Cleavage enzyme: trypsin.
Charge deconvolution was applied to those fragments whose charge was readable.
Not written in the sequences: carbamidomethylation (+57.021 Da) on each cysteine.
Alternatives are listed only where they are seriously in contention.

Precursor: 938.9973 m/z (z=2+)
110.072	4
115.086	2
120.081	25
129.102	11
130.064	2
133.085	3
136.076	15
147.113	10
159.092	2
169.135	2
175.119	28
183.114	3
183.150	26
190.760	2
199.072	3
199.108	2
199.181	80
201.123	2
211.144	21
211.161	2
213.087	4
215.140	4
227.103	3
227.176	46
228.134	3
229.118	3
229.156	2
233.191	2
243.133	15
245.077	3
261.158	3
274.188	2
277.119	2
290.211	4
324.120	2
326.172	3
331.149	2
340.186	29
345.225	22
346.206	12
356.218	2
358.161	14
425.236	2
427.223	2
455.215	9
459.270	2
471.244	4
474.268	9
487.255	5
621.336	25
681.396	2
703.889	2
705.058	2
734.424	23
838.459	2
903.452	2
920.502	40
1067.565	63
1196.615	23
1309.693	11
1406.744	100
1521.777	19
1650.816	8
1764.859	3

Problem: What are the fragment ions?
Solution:
120.08 F immonium
159.09 W immonium
175.12 y1
183.15 PL-CO internal
199.18 a2
211.14 PL internal
213.09 DP internal
215.14 LE-CO internal
227.18 b2
243.13 LE internal
245.08 ED internal
261.16 LF internal
274.19 y2
277.12 EF internal
326.17 DPL internal
340.19 PLE internal
345.23 y3
356.22 b3
358.16 LED internal
455.22 LEDP internal
471.24 b4
474.27 y4
487.26 PLEF internal
621.34 y5
734.42 y6
920.50 y7
1067.57 y8
1196.62 y9
1309.69 y10
1406.74 y11
1521.78 y12
1650.82 y13

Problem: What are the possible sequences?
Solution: ILEDPLEFWLFEAVR 99%

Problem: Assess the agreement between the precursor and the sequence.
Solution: The expected m/z is 938.9958, making the error +1.6 ppm.

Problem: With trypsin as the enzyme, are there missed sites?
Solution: Zero missed sites.

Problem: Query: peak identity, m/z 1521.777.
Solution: Ion: y12. m/z: 1521.777. Corresponds to the last 12 residues (DPLEFWLFEAVR), charge 1+.

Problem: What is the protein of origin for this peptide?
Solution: NFX1-type zinc finger-containing protein 1 isoform X1 (LOC118268862, A0A9R0EJV6, Spodoptera frugiperda), residues 738 to 752 (other genes whose proteins hold it: 1).